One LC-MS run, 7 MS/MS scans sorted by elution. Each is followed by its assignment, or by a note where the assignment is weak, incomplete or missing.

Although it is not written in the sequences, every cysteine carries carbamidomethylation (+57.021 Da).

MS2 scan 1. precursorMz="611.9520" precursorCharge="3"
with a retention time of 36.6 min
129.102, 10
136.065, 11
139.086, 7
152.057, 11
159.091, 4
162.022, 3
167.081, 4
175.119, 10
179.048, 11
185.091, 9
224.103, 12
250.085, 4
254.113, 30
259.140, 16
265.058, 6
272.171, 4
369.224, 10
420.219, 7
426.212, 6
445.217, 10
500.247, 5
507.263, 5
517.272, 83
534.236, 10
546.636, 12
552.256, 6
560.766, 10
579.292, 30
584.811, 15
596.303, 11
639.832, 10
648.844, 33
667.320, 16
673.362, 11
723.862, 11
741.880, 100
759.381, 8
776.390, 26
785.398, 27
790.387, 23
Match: S(+79.97)PSWQRPNQGVPSTGR (prob. 90%) / SPS(+79.97)WQRPNQGVPSTGR (prob. 10%)
These differ only in where the modification sits.
Molecular formula: C74H117N26O27P; Explained intensity: 69%
Fragment matches (top candidate):
159.091 → imm(W)
167.081 → b2-H3PO4+
175.119 → y1+
185.091 → internal PS
254.113 → b3-H3PO4+
259.140 → y5++
265.058 → b2+
420.219 → y4+
500.247 → y5-NH3+
517.272 → y5+
560.766 → b10-H3PO4++
579.292 → precursor-H3PO4+++
584.811 → y11++
639.832 → y12-H2O++
648.844 → y12++
673.362 → y7+
741.880 → y13++
776.390 → y14-H2O++
785.398 → y14++

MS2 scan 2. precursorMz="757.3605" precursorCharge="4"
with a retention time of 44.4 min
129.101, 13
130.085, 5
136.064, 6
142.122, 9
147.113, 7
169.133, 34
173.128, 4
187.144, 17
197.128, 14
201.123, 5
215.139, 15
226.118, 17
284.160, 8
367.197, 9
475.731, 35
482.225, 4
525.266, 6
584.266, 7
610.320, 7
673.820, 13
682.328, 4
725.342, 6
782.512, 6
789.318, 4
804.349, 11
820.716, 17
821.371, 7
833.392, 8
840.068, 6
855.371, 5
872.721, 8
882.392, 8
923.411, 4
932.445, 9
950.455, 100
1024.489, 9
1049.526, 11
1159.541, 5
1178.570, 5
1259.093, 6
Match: LTPVSLSNS(+79.97)PIKGADCQEVPQDKDGYK (prob. 70%) / LTPVSLS(+79.97)NSPIKGADCQEVPQDKDGYK (prob. 20%) / LTPVS(+79.97)LSNSPIKGADCQEVPQDKDGYK (prob. 5%)
These differ only in where the modification sits.
Fragment matches (top candidate):
129.101 → y1-H2O+
130.085 → y1-NH3+
147.113 → y1+
173.128 → internal SL-CO
187.144 → a2+
197.128 → b2-H2O+
201.123 → internal SL
215.139 → b2+
226.118 → internal PQ
284.160 → internal PVS
367.197 → y3+
475.731 → y8++
482.225 → y4+
525.266 → y9++
584.266 → internal PQDKD
610.320 → y5+
725.342 → y6+
855.371 → y15++
872.721 → y23+++
932.445 → y8-H2O+
950.455 → y8+
1024.489 → y18++
1049.526 → y9+
1159.541 → y21-H3PO4++
1178.570 → y10+

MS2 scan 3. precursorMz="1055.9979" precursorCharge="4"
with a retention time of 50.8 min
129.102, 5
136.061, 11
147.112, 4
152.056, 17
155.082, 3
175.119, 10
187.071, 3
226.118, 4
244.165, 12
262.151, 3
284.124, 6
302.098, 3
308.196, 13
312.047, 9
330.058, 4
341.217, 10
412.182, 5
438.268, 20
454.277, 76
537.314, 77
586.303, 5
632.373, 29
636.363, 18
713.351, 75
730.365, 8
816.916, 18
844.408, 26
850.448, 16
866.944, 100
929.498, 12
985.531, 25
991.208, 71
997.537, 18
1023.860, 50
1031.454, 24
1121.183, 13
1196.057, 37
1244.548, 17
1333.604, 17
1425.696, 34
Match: KNSQQDLNT(+79.97)PDTRPAGLEEADQPPLPGEQGINLDNSGPK (prob. 50%) / another sequence or form (prob. 50%)
Fragment matches:
129.102 → y1-H2O+
147.112 → y1+
226.118 → b2-NH3+
244.165 → y2+
284.124 → internal PGE
308.196 → internal PPL
341.217 → internal INL
412.182 → internal ADQP
713.351 → y14++
730.365 → y7+
844.408 → y8+
866.944 → y17++
1196.057 → b22-H3PO4++
1425.696 → y14+

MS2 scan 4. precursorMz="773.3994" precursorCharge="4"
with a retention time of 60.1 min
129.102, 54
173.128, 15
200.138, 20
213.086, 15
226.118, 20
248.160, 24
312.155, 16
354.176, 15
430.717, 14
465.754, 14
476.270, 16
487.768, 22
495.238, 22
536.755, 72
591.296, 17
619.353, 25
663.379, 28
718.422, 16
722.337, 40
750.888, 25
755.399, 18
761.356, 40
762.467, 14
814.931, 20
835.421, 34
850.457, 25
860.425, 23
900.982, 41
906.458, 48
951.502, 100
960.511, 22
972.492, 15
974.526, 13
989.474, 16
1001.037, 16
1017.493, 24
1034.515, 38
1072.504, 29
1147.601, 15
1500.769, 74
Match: TS(+79.97)PKPAVVETVTTAKPQQIQALMDEVTK (prob. 90%) / T(+79.97)SPKPAVVETVTTAKPQQIQALMDEVTK (prob. 5%)
These differ only in where the modification sits.
Molecular formula: C131H225N34O47PS; Explained intensity: 83%
Fragment matches (top candidate):
129.102 → y1-H2O+
200.138 → internal AK
226.118 → internal PQ
248.160 → y2+
354.176 → internal PQQ
430.717 → b8++
476.270 → y4+
495.238 → b9++
536.755 → b10-H2O++
591.296 → y5+
663.379 → b7-H3PO4+
722.337 → y6+
750.888 → y13++
761.356 → b7+
814.931 → y14++
835.421 → y7+
850.457 → y15++
860.425 → b8+
900.982 → y16++
906.458 → y8+
951.502 → y17++
972.492 → b18++
989.474 → b9+
1001.037 → y18++
1017.493 → y9-NH3+
1034.515 → y9+
1072.504 → b10-H2O+
1147.601 → y10+
1500.769 → y13+

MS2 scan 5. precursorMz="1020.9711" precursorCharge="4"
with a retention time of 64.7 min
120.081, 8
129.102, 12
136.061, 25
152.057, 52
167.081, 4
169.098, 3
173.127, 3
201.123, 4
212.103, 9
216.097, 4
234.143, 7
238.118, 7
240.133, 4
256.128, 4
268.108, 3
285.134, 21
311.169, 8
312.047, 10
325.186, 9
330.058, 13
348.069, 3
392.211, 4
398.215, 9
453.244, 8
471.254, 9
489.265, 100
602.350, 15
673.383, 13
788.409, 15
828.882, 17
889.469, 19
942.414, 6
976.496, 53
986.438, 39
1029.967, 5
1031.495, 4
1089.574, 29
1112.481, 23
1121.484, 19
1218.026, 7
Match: FHINWEDNTEKLEDAESS(+79.97)NPNLQSLLSTDALPSASK (prob. 40%) / FHINWEDNTEKLEDAES(+79.97)SNPNLQSLLSTDALPSASK (prob. 35%) / FHINWEDNTEKLEDAESSNPNLQS(+79.97)LLSTDALPSASK (prob. 15%)
These differ only in where the modification sits.
Fragment matches (top candidate):
120.081 → imm(F)
129.102 → y1-H2O+
173.127 → internal SL-CO
201.123 → internal SL
212.103 → internal NP
216.097 → internal NT
234.143 → y2+
238.118 → internal PSA-H2O
256.128 → internal PSA
285.134 → b2+
325.186 → internal PNL
392.211 → y4+
398.215 → b3+
453.244 → internal PNLQ
471.254 → y5-H2O+
489.265 → y5+
602.350 → y6+
673.383 → y7+
788.409 → y8+
828.882 → b13++
889.469 → y9+
942.414 → b7+
976.496 → y10+
986.438 → b16++
1029.967 → b17++
1089.574 → y11+
1121.484 → b19-H3PO4++

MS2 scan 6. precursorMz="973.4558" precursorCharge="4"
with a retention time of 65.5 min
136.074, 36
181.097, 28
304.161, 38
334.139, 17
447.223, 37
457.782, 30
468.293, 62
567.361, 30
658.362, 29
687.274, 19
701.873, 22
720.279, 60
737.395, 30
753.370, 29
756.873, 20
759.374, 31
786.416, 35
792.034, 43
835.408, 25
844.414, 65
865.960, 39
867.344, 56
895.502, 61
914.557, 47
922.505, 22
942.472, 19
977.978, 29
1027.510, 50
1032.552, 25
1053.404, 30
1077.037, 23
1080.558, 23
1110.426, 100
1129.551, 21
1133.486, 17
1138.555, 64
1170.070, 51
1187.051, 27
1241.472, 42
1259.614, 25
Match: KKS(+79.97)PASTFALSSQVPDVMVVGEPTLMGGEFGDEDER (prob. 50%) / KKSPASTFALS(+79.97)SQVPDVMVVGEPTLMGGEFGDEDER (prob. 15%) / KKSPAS(+79.97)TFALSSQVPDVMVVGEPTLMGGEFGDEDER (prob. 10%) / KKSPASTFALSS(+79.97)QVPDVMVVGEPTLMGGEFGDEDER (prob. 5%) / another sequence or form (prob. 20%)
These differ only in where the modification sits.
Fragment matches (top candidate):
304.161 → y2+
334.139 → internal GEF
658.362 → b13-H3PO4++
720.279 → y6+
756.873 → b14++
867.344 → y7+
977.978 → b18++
1027.510 → b19++
1053.404 → y9+
1077.037 → b20++
1110.426 → y10+
1170.070 → b22++
1241.472 → y11+

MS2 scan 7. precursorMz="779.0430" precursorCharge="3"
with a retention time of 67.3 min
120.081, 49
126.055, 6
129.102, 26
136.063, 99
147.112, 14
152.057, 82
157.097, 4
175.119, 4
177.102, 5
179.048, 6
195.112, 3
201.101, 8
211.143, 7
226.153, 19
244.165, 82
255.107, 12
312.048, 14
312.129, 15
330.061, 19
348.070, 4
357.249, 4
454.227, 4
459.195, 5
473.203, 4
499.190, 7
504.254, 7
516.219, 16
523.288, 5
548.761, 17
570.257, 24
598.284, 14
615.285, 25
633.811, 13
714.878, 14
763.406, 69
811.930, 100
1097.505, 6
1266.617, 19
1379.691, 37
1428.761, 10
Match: VGFGS(+79.97)GQPPPYDHLFEVALPK (prob. 90%)
Molecular formula: C107H156N25O32P; Explained intensity: 52%
Fragment matches:
120.081 → imm(F)
129.102 → a2+
147.112 → y1+
157.097 → b2+
195.112 → internal PP
211.143 → internal LP
226.153 → y2-H2O+
244.165 → y2+
357.249 → y3+
473.203 → internal PPYD
570.257 → internal PPPYD
615.285 → b7-H3PO4+
714.878 → y12++
763.406 → y13++
811.930 → y14++
1428.761 → y12+

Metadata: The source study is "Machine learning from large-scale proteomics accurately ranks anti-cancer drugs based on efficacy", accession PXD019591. Organism: Homo sapiens. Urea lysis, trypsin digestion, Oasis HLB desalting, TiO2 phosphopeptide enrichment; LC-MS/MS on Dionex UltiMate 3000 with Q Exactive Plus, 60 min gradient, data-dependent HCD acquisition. Recorded for this sample: material: cancer cell line. The digestion used trypsin. The instrument in this experiment was Q Exactive Plus.